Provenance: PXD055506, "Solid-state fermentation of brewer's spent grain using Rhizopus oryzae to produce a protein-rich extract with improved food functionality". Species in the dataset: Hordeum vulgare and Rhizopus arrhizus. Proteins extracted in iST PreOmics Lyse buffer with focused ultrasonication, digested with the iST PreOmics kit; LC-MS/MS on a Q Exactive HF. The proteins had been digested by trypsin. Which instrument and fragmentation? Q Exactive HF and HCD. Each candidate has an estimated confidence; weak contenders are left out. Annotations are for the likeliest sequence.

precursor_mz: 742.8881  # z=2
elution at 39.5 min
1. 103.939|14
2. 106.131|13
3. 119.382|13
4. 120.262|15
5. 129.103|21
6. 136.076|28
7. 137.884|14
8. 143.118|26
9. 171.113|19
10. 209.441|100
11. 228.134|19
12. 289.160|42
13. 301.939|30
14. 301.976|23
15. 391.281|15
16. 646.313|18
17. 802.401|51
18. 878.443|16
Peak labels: 289.160 (y2 +NR), 646.313 (y5 +EID), 802.401 (y7 +GV), 171.113 (b2 +GL), 228.134 (b3 +G), 143.118 (a2)
Leading candidate: GLGLENVGVEIDNR (confidence 0.90)
Theoretical neutral mass: 1483.7631 Da; Precursor error: -1.0 ppm; Intensity explained: 37%; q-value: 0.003; Neutral mass: 1483.762 Da; Residues whose order the peaks leave open: G1-L2, L4-V7, G8-V9, E10-D12, N13-R14